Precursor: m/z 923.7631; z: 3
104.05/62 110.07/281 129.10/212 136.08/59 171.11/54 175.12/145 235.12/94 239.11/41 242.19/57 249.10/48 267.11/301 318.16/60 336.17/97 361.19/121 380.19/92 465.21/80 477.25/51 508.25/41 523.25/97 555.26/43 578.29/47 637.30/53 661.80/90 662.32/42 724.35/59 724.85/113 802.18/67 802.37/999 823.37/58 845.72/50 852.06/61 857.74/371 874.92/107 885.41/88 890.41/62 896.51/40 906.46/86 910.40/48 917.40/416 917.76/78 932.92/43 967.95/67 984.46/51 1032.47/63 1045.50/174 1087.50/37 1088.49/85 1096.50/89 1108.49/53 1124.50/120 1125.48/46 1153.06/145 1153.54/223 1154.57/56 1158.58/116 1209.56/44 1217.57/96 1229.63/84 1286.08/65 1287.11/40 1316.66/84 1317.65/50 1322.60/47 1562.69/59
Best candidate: TPHEIQEAN[+0.9840]SVDMSALKDPQTDADR (95%)
Modifications: deamidation on N9 | Backbone bonds with an ion: 17 of 24 | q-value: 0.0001 | Neutral mass: 2768.267 Da | Order not shown by the fragments: T1-P2, A8-N9, V11-D12, P19-D22, A23-D24
Marked peaks: 104.05 Imm-M, 110.07 Imm-H, 171.11 a2, 175.12 y1, 235.12 int PH, 239.11 int HE-CO, 242.19 int LK, 249.10 int HE-H2O, 267.11 int HE, 318.16 b3-H2O, 336.17 b3, 361.19 y3, 380.19 int HEI, 465.21 b4, 477.25 int PHEI, 508.25 int HEIQ, 523.25 y9^2, 578.29 b5, 661.80 b12^2, 724.35 y13^2, 802.37 y7, 857.74 y23^3, 874.92 y16^2, 917.40 y8, 917.76 precursor-H2O^3, 967.95 y18^2, 984.46 b18^2, 1032.47 y19^2, 1045.50 y9, 1087.50 y20-H2O^2, 1088.49 b20-NH3^2, 1096.50 y20^2, 1108.49 b10, 1158.58 y10, 1217.57 y22^2, 1229.63 y11, 1286.08 y23^2, 1316.66 y12, 1322.60 b12

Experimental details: Species: Saccharomyces cerevisiae. Experimental condition: material: mitochondria; genotype: wild type; method: Orbitrap Exploris 480, DDA positive mode. Proteins were cut into peptides with trypsin. The fragments were produced by HCD.